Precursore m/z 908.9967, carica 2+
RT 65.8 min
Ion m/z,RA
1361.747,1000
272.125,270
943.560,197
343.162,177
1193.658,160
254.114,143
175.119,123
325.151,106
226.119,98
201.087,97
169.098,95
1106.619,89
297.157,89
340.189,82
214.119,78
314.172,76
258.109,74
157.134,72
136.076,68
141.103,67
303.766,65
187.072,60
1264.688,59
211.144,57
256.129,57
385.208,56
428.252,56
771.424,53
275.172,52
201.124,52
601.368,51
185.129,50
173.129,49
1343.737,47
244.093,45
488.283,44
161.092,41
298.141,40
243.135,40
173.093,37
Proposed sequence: EAAALPASYGTAILALER, probability 99%
Modified residues: none | Formula: C81H133N21O26 | Backbone bonds with an ion: 11 of 17 | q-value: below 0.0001 | From protein: Enoyl reductase (ER) domain-containing protein (LOC100062369, F7CZS1) | Protein positions: 140-157 | Taxon: Equus caballus | Observed mass: 1815.979 Da | Residues whose order the peaks leave open: E1-A2, G10-I13, A15-E17
Explained peaks: y1+ +R (175.119), y4+ +ALE (488.283), y5+ +L (601.368), y9+ (943.560), y10+ +Y (1106.619), y11+ +S (1193.658), y12+ +A (1264.688), y13+ +P (1361.747), b2+ +EA (201.087), b3+ +A (272.125), b4+ +A (343.162), y13-H2O+ (1343.737), b3-H2O+ (254.114), b4-H2O+ (325.151), a2+ (173.093), internal-PA-CO (141.103), internal-AL-CO (157.134), internal-PA (169.098), internal-AL (185.129), internal-LP (211.144), internal-AAA (214.119), internal-LE (243.135), internal-PAS (256.129), internal-ALE (314.172), Y immonium (136.076)

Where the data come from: Sample organism: Equus caballus. Label-free proteomics of horse cheek tooth dental pulp to characterise protein changes with ageing and dental disease. Teeth came from mature adult, old healthy and diseased (apical infection) horses, with old healthy teeth as age-matched controls for disease. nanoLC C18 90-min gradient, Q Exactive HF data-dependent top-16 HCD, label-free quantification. Digestion of the proteins employed trypsin. MS instrument: Q Exactive HF.